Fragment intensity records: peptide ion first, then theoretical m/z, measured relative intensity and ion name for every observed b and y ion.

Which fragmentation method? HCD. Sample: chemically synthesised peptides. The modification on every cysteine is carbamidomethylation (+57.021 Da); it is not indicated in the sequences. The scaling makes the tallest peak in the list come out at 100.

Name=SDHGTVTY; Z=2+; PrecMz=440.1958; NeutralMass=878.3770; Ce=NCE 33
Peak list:
m/z 182.081, h 100, id y1
m/z 283.129, h 28, id y2
m/z 340.125, h 22, id b3
m/z 349.659, h 4, id b7++
m/z 397.147, h 19, id b4
m/z 498.194, h 41, id b5
m/z 597.263, h 24, id b6
m/z 698.310, h 6, id b7

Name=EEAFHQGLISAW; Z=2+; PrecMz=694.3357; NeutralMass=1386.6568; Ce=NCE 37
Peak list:
m/z 205.097, h 100, id y1
m/z 259.092, h 9, id b2
m/z 276.134, h 30, id y2
m/z 330.130, h 7, id b3
m/z 363.166, h 3, id y3
m/z 400.172, h 1, id b7++
m/z 477.198, h 2, id b4
m/z 614.257, h 22, id b5
m/z 742.315, h 21, id b6
m/z 799.337, h 32, id b7
m/z 912.421, h 42, id b8
m/z 1025.505, h 10, id b9
m/z 1112.537, h 3, id b10
m/z 1183.574, h 2, id b11

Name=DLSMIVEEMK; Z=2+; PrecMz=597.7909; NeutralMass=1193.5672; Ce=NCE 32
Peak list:
m/z 147.113, h 9, id y1
m/z 229.118, h 53, id b2
m/z 278.153, h 21, id y2
m/z 316.150, h 34, id b3
m/z 374.699, h 2, id y6++
m/z 407.196, h 14, id y3
m/z 440.219, h 2, id y7++
m/z 447.191, h 7, id b4
m/z 536.238, h 31, id y4
m/z 560.275, h 7, id b5
m/z 635.307, h 70, id y5
m/z 748.391, h 66, id y6
m/z 879.431, h 33, id y7
m/z 966.463, h 100, id y8